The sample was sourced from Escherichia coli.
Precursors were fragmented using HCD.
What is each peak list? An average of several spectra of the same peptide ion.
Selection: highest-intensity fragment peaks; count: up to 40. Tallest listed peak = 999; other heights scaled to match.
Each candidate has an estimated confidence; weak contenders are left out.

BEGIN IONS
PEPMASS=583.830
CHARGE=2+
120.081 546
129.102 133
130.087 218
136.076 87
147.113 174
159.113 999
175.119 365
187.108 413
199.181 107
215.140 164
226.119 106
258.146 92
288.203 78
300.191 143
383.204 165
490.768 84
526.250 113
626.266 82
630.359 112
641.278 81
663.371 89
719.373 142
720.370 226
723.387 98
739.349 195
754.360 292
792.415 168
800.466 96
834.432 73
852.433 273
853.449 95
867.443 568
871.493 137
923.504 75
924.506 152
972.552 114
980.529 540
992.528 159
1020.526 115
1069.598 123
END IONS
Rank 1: PPTAGLGIGIDR (90%)
Chemical formula: C51H87N15O16; Calculated monoisotopic mass: 1165.6455 Da; Share of listed intensity explained: 14%
Peak assignments:
| m/z | ion |
|---|---|
| 175.119 | y1 |
| 630.359 | y6 |
| 800.466 | y8 |
| 871.493 | y9 |
| 972.552 | y10 |
| 992.528 | b11 |
| 1069.598 | y11 |